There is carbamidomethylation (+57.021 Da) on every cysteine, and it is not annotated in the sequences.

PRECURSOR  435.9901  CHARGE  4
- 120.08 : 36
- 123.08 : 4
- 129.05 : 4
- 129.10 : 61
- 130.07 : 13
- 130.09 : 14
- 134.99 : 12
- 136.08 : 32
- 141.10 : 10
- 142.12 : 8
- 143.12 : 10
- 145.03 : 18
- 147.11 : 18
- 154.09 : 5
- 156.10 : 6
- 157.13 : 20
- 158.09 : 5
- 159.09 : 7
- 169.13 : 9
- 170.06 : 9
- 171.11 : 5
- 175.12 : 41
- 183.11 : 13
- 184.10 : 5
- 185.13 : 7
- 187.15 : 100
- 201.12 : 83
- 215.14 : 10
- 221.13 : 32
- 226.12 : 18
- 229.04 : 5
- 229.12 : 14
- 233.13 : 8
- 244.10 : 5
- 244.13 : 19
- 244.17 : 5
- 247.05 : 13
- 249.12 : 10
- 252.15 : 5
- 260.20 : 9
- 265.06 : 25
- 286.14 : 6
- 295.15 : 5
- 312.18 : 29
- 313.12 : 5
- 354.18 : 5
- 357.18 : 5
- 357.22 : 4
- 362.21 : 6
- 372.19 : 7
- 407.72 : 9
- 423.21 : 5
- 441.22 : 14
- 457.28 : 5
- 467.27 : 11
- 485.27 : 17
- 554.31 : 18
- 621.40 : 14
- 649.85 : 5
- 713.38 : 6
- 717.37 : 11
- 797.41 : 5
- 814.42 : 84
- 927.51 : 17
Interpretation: TLDLGADKLPYLEHR
Est. probability: 99%
Modifications: none; Chemical formula: C78H125N21O24; Calculated monoisotopic mass: 1739.9206 Da; Share of listed intensity explained: 31%; Backbone bonds with an ion: 8 of 14; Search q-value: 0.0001; Protein: Phosphoenolpyruvate-protein phosphotransferase (ptsI, Q1PXY6); Protein positions: 434-448; Taxon: Kuenenia stuttgartiensis; Order not fixed by the main ion series: T1-L2, D3-L4, G5-K8, L9-P10
Assigned peaks: {"y1": 175.12, "y2": 312.18, "y3": 441.22, "y4": 554.31, "y5": 717.37, "y11^2": 649.85, "b2": 215.14, "b8^2": 407.72, "y1-NH3": 158.09, "y2-NH3": 295.15, "y3-H2O": 423.21, "b8-NH3": 797.41, "a2": 187.15, "internal GAD": 244.10, "internal DLG": 286.14, "internal DLGA": 357.18, "internal DKL": 357.22, "internal GADK": 372.19, "immonium Y": 136.08}

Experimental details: Species listed for the study: Candidatus Kuenenia stuttgartensis and Candidatus Brocadia sapporoensis. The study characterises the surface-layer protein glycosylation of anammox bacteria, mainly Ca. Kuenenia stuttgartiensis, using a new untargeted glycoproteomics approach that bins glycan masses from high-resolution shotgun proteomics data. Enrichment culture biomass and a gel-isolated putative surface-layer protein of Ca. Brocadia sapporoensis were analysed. Sample conditions: material: enrichment culture biomass. For digestion, trypsin was used. The instrument was Q Exactive, and the fragmentation method was HCD.